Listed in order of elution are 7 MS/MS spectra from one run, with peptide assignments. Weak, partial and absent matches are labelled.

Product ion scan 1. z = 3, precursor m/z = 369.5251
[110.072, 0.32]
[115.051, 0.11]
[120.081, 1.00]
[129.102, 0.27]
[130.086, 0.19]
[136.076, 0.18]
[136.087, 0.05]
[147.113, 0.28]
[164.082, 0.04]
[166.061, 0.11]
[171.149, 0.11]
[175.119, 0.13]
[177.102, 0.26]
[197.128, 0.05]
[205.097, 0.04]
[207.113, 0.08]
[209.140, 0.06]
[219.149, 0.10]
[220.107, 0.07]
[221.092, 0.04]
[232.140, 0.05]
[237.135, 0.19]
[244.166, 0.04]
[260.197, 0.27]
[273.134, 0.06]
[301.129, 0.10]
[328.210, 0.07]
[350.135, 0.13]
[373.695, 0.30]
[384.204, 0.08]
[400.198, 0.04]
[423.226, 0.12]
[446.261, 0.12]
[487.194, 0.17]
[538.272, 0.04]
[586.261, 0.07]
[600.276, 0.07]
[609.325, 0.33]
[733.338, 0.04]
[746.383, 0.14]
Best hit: GGFVHYGEIK [99%]
Chemical formula: C52H75N13O14
Organism: Saccharomyces cerevisiae
Fragment annotation:
immonium F: 120.081
y5: 609.325
immonium H: 110.072
y6++: 373.695
y1: 147.113
y2: 260.197
y1-H2O: 129.102
int. GF-CO: 177.102
int. VH: 237.135
y1-NH3: 130.086
immonium Y: 136.076
int. HYGE: 487.194
y6: 746.383
int. YGE: 350.135
y4: 446.261
y7++: 423.226
b2: 115.051
int. HY: 301.129
int. FVH: 384.204
int. VH-CO: 209.140
int. HY-CO: 273.134
int. YG: 221.092
int. GF: 205.097
int. VHY: 400.198

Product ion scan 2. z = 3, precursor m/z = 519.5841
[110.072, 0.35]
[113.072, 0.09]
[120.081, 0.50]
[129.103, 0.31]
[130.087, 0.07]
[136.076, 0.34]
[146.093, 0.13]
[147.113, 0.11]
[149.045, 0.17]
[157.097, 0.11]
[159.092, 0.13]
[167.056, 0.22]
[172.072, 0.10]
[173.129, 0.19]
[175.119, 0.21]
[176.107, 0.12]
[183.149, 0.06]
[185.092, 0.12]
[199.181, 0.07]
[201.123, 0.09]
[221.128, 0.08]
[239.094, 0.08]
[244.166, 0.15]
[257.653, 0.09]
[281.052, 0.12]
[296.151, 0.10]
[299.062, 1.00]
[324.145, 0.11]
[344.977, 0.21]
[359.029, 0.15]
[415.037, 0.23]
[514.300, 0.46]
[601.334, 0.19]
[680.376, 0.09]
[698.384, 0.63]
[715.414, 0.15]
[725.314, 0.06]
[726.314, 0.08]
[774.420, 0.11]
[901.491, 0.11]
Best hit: FTNQEYSWEKPK [65%]; else none of these [35%]
Fragment annotation:
immonium F: 120.081
immonium Y: 136.076
y1-H2O: 129.103
y2: 244.166
immonium W: 159.092
y6: 774.420
y1: 147.113
a2: 221.128
y1-NH3: 130.087

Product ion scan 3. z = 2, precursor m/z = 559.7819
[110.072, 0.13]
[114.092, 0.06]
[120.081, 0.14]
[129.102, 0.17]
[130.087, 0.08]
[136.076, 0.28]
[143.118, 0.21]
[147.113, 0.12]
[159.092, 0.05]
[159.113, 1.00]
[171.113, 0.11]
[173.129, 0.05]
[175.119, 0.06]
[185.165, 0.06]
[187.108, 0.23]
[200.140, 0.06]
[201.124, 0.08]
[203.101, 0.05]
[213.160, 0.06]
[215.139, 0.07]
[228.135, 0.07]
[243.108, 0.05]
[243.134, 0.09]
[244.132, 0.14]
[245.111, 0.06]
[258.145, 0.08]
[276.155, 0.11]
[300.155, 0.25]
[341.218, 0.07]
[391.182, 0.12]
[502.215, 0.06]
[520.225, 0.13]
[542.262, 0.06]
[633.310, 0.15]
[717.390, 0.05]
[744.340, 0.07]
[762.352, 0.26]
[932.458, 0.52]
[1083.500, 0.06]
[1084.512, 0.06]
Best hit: SVGIEIEDEK [99%]
Chemical formula: C47H79N11O20
Organism: Saccharomyces cerevisiae
Fragment annotation:
a2: 159.113
y8: 932.458
y6: 762.352
int. GIE: 300.155
b2: 187.108
int. GI-CO: 143.118
y1-H2O: 129.102
y5: 633.310
b3: 244.132
y4: 520.225
y3: 391.182
y1: 147.113
y2: 276.155
int. GI: 171.113
int. IE: 243.134
y2-H2O: 258.145
y1-NH3: 130.087
y6-H2O: 744.340
int. IE-CO: 215.139
y4-H2O: 502.215

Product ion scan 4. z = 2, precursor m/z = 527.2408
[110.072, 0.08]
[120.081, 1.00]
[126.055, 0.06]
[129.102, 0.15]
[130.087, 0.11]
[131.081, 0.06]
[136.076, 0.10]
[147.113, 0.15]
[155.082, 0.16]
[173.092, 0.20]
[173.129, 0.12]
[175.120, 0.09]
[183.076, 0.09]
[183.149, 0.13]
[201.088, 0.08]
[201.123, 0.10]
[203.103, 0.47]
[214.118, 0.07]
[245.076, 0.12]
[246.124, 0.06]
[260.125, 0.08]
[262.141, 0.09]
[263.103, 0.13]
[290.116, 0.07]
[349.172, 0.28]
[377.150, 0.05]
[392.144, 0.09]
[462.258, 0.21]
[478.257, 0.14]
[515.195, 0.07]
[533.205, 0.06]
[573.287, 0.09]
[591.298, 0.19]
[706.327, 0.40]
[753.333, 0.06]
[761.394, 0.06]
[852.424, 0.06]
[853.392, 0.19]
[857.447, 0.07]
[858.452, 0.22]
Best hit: EAFDELSDK [99%]
Chemical formula: C45H68N10O19
Organism: Saccharomyces cerevisiae
Fragment annotation:
immonium F: 120.081
y6: 706.327
y3: 349.172
y4: 462.258
a2: 173.092
y5: 591.298
y7: 853.392
y1-H2O: 129.102
y1: 147.113
int. FD: 263.103
int. LS-CO: 173.129
int. DE: 245.076
y1-NH3: 130.087
int. LS: 201.123
y5-H2O: 573.287
b2-H2O: 183.076
int. FDE: 392.144
y2: 262.141
b2: 201.088

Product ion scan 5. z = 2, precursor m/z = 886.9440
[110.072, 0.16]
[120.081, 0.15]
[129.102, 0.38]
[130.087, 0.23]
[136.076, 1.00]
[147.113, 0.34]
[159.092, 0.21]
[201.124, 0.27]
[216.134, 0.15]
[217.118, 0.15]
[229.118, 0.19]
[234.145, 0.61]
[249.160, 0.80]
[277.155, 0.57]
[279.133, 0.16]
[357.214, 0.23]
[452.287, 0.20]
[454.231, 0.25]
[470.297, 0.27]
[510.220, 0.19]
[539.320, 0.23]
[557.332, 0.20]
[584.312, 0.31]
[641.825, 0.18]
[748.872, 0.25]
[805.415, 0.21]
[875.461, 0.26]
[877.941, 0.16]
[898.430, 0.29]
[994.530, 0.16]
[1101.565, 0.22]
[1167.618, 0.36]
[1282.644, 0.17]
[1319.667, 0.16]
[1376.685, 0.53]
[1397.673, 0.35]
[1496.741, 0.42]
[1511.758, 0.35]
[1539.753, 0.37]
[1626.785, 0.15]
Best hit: YLVDDLRPEFAGYSK [99%]
Chemical formula: C82H121N19O25
Organism: Saccharomyces cerevisiae
Fragment annotation:
immonium Y: 136.076
a2: 249.160
y2: 234.145
b2: 277.155
b12: 1376.685
y13: 1496.741
y1-H2O: 129.102
b13: 1539.753
y10: 1167.618
y12: 1397.673
a13: 1511.758
y1: 147.113
y10++: 584.312
y8: 898.430
int. DL-CO: 201.124
b7: 875.461
y13++: 748.872
y4: 454.231
y1-NH3: 130.087
b9: 1101.565
y14++: 805.415
int. DL: 229.118
y11++: 641.825
y11: 1282.644
prec-H2O++: 877.941
b11: 1319.667
y2-NH3: 217.118
immonium F: 120.081
y2-H2O: 216.134
b14: 1626.785

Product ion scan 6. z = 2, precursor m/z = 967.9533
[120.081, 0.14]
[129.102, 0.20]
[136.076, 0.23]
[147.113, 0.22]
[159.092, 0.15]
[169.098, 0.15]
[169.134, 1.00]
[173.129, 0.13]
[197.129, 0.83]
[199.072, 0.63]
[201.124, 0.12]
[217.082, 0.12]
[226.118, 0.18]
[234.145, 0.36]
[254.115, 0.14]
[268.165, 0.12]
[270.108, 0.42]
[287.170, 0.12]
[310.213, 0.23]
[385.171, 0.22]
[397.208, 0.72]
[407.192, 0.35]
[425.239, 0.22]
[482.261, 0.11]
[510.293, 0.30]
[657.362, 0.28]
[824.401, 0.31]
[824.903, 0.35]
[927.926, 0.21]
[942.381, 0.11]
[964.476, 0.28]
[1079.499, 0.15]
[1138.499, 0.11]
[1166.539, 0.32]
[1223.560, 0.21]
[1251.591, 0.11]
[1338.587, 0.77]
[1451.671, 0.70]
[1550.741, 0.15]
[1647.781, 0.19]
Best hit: DTAPVLD(cam)SDGSYFIYSK [70%]; else none of these [30%]
Fragment annotation:
int. PV-CO: 169.134
int. PV: 197.129
y11: 1338.587
y3: 397.208
y12: 1451.671
b2-H2O: 199.072
b3-H2O: 270.108
y2: 234.145
y14++ isotope: 824.903
y10: 1166.539
y14++: 824.401
y4: 510.293
y8: 964.476
y5: 657.362
int. PVL: 310.213
immonium Y: 136.076
b4: 385.171
y1: 147.113
y1-H2O: 129.102
y14: 1647.781
y9: 1079.499
y13: 1550.741
int. AP: 169.098
immonium F: 120.081
int. APV: 268.165
b2: 217.082
int. PVLD(cam): 482.261

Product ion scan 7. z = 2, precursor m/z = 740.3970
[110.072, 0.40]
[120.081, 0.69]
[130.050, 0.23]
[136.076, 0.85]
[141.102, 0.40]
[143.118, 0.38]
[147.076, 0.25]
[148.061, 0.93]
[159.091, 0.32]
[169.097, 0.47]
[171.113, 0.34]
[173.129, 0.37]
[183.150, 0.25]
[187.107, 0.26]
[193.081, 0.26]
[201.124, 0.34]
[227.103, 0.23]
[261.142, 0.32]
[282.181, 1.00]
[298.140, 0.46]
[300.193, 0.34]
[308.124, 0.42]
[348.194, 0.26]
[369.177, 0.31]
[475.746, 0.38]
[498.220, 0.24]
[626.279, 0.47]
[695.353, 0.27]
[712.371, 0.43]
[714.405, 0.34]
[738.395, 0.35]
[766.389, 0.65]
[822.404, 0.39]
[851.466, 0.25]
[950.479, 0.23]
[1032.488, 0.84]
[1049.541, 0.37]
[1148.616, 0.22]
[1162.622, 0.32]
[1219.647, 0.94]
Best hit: APEALFHPSVLGLE [99%]
Chemical formula: C69H106N16O20
Organism: Saccharomyces cerevisiae
Fragment annotation:
int. SVL-H2O: 282.181
b12: 1219.647
y1: 148.061
immonium F: 120.081
b7: 766.389
b2: 169.097
b3: 298.140
a2: 141.102
immonium H: 110.072
int. LG-CO: 143.118
b9++: 475.746
b10: 1049.541
a7: 738.395
int. LG: 171.113
int. SVL: 300.193
y7: 714.405
y2: 261.142
b11: 1162.622
b4: 369.177
int. PEALFH: 695.353
int. SV: 187.107
y8: 851.466
int. PE: 227.103
b9: 950.479
y1-H2O: 130.050

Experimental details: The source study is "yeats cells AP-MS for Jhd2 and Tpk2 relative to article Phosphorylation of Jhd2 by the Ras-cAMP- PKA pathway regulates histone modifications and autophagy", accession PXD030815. The specimen is from Saccharomyces cerevisiae. Yeast grown in YPD to OD600 1.0; bead-beater lysis; anti-FLAG or IgG bead pull-down of tagged bait; on-bead reduction, alkylation, trypsin digestion; C18 desalting; nanoLC (PepMap C18, 70 min gradient) on Q Exactive HF, DDA; Proteome Discoverer search with phosphosites. Sample conditions: material: affinity-purified protein complexes from cell lysate; medium: YPD rich medium; time: grown to OD600 1.0; extract: anti-FLAG or IgG bead affinity purification, on-bead trypsin digest. The protease here was trypsin. Setup: Q Exactive HF, HCD.